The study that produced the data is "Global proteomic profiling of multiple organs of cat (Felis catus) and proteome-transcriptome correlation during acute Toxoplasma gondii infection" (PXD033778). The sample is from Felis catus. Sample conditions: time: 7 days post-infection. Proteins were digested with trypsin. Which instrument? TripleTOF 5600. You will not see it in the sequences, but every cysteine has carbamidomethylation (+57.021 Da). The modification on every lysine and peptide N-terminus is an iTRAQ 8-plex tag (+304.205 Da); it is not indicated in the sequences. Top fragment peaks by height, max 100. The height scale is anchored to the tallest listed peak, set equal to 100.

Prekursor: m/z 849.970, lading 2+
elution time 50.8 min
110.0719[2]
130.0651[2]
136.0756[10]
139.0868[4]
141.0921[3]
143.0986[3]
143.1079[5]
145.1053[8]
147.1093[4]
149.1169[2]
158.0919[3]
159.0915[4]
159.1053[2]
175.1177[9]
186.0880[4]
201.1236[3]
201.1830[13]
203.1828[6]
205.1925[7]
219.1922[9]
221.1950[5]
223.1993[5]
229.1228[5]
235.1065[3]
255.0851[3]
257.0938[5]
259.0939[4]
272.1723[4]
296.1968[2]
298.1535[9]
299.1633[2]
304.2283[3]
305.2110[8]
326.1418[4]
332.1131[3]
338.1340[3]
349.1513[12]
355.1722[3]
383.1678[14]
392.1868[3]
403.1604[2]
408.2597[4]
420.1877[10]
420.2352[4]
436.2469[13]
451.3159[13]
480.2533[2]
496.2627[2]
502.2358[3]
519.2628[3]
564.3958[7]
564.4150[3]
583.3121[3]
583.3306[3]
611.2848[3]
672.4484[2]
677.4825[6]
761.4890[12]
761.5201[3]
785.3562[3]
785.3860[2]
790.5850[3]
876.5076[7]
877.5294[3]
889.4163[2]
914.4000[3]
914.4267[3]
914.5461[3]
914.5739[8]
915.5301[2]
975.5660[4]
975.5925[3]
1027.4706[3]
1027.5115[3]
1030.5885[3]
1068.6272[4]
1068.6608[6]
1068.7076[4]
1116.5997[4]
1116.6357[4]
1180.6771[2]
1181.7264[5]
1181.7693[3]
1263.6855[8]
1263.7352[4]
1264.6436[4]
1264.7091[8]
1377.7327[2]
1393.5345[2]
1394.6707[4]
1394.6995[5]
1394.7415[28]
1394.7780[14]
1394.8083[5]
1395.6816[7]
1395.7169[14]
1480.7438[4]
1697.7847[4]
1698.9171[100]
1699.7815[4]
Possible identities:
#1 MFSDEILLSLAR	probable, 90%
Modifications: only the fixed ones
Theoretical neutral mass: 1697.9329 Da
Cleavages seen: 6 of 11
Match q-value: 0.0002
Species: Felis catus
Precursor neutral mass: 1697.925 Da
Order taken from the database: S3-D4, L7-A11
Peak labels:
  175.1177 y1+
  672.4484 y6+
  914.5739 y8+
  1116.6357 y10+
  1263.6855 y11+
  436.2469 b1+
  583.3306 b2+
  785.3860 b4+
  914.4267 b5+
  1027.5115 b6+
  158.0919 y1-NH3+
  408.2597 a1+